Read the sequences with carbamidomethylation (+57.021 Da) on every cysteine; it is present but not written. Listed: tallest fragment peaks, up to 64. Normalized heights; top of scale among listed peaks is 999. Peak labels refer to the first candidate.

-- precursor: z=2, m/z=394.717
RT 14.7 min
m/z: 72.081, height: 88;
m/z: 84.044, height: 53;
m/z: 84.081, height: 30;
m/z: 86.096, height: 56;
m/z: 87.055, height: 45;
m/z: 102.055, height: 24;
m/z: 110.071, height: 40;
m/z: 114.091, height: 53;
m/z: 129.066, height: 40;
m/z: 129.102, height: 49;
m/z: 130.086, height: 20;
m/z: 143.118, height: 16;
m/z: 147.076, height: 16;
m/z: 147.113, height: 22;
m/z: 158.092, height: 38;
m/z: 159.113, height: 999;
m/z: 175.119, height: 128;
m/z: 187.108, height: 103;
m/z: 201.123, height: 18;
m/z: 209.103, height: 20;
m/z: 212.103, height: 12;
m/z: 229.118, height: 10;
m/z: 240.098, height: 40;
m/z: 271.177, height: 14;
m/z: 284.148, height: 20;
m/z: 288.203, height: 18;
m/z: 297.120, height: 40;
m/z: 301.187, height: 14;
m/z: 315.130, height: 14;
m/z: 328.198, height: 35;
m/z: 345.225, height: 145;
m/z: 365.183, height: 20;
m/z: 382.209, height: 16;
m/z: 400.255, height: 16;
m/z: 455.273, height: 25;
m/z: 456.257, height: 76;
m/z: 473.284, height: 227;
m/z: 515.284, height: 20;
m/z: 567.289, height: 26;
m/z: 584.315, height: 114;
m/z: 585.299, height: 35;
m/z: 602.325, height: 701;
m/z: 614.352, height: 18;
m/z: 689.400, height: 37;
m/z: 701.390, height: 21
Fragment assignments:
y1 +R	175.12
y2 +L	288.20
y3 +G	345.23
y4 +Q	473.28
y5 +E	602.33
y6 +V	701.39
b2 +SV	187.11
y1-NH3	158.09
y2-NH3	271.18
y3-NH3	328.20
y4-H2O	455.27
y4-NH3	456.26
y5-H2O	584.32
y5-NH3	585.30
a2	159.11
int(VE-CO)	201.12
int(VE)	229.12
int(EQG-H2O)	297.12
int(EQG)	315.13
imm(V)	72.08
imm(E-H2O)	84.04
imm(L/I)	86.10
imm(E)	102.06
Interpretation: SVEQGLR
Confidence: firm, 99%
Also possible: none
Molecular formula: C32H57N11O12
Matched intensity: 83%
Cleavages seen: 6 of 6
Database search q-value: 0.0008
Observed mass: 787.419 Da
Residues the ladder does not order: none
Likely co-fragmented peptide: SSVDVGPK, charge 2, m/z 394.71; its peaks: y1 147.11, y3 301.19, y4 400.26, y5 515.28, y6 614.35

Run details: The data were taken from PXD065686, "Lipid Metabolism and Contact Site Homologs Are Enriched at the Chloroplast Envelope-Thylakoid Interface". Species: Lathyrus oleraceus. Recorded for this sample: material: chloroplast membrane fraction; extract: sucrose gradient membrane fraction, in-gel tryptic digest. enzyme=trypsin. The experiment used Orbitrap Eclipse as its mass spectrometer.